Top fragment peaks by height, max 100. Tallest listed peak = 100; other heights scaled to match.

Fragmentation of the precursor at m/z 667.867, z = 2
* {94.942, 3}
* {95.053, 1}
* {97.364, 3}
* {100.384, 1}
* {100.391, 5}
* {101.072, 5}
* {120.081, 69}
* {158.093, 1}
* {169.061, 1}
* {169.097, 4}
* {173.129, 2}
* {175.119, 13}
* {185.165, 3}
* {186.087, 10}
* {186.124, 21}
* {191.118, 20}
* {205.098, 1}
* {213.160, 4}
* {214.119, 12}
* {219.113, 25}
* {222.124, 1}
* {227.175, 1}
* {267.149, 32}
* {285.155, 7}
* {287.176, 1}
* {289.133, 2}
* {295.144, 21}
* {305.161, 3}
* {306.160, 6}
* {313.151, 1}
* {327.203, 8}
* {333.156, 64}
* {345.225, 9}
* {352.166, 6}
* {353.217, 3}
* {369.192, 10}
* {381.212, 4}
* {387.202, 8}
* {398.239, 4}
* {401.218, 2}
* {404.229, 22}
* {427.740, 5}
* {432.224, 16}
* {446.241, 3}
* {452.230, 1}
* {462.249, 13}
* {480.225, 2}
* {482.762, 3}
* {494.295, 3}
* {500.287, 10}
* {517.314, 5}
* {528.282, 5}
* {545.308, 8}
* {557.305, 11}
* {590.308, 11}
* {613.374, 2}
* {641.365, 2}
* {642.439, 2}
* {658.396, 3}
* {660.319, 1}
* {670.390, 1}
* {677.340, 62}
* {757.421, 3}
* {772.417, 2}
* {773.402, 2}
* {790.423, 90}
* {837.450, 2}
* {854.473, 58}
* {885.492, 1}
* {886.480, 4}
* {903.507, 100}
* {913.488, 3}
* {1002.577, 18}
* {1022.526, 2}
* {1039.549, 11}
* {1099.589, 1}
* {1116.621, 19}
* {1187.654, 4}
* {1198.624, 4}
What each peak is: 101.072 (imm(Q)); 120.081 (imm(F)); 158.093 (y1-NH3); 175.119 (y1); 185.165 (int VL-CO); 186.087 (int AN); 186.124 (int NV-CO); 191.118 (a2); 213.160 (int VL); 214.119 (int NV); 219.113 (b2); 227.175 (int LL); 285.155 (int ANV); 289.133 (y2-NH3); 305.161 (a3); 306.160 (y2); 327.203 (int NVL); 333.156 (b3); 387.202 (y7-NH3++); 398.239 (int ANVL); 404.229 (a4); 432.224 (b4); 462.249 (y4); 517.314 (a5); 528.282 (b5-NH3); 545.308 (b5); 590.308 (y5); 641.365 (b6-NH3); 658.396 (b6); 660.319 (y6-NH3); 677.340 (y6); 772.417 (y7-H2O); 773.402 (y7-NH3); 790.423 (y7); 885.492 (y8-H2O); 886.480 (y8-NH3); 903.507 (y8); 1002.577 (y9); 1099.589 (y10-NH3); 1116.621 (y10); 1187.654 (y11)
ID: FANVLLSQGVMR
Estimated probability: 0.99
Next best: nothing close
Modified residues: none; Calculated monoisotopic mass: 1333.7176 Da; Bond coverage: 10 of 11; Organism: Paracoccus denitrificans
Likely also present: FFGQPSLPDGLR, charge 2, m/z 667.35; its peaks: 295.144 (b2); 345.225 (y3); 352.166 (b3); 480.225 (b4); 557.305 (y5); 670.390 (y6); 757.421 (y7); 854.473 (y8); 1039.549 (y10)

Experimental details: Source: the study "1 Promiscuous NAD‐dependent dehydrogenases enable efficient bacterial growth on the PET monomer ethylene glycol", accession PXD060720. The sample comes from Paracoccus denitrificans SD1. The sample: material: cells. The proteins had been digested by trypsin. Run on Orbitrap Exploris 480, fragmented with HCD.